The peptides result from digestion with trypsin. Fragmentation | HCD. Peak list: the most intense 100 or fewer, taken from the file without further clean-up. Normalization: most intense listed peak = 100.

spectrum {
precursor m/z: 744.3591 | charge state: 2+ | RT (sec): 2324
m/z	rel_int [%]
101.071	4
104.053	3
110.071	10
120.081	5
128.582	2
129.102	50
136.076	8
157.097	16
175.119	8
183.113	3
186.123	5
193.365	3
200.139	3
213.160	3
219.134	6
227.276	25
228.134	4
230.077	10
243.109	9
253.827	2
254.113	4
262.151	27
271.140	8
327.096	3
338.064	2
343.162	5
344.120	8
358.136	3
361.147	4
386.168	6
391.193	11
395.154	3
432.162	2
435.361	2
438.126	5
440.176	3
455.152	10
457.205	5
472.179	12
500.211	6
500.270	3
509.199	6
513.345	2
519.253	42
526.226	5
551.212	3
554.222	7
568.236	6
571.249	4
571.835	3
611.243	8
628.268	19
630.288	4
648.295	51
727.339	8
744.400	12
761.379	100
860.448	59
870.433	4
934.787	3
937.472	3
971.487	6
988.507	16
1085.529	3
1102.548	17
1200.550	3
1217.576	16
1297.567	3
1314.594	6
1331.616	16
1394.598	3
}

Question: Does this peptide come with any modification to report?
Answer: Yes, list carbamylation on the N-terminus.

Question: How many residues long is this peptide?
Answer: Peptide length = 13 residues.

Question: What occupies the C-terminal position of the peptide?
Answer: R, that is, arginine.

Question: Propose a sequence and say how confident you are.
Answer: [Carbamyl]-INDNQVIEGAESR
ID confidence: fairly high, 85%
Close rivals: n/a

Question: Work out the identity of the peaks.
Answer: Imm-Q 101.071 | a1 129.102 | b1 157.097 | y1 175.119 | internal-QV-CO 200.139 | internal-VI 213.160 | internal-QV 228.134 | internal-ND 230.077 | internal-NQ 243.109 | b2-NH3 254.113 | y2 262.151 | b2 271.140 | internal-NDN 344.120 | internal-DNQ 358.136 | b3 386.168 | y3 391.193 | internal-DNQV 457.205 | internal-NDNQ 472.179 | b4 500.211 | y5 519.253 | b5-NH3 611.243 | b5 628.268 | y6-H2O 630.288 | y6 648.295 | b6 727.339 | y7 761.379 | y8 860.448 | y9-NH3 971.487 | y9 988.507 | y10-NH3 1085.529 | y10 1102.548 | y11-NH3 1200.550 | y11 1217.576 | y12-NH3 1314.594 | y12 1331.616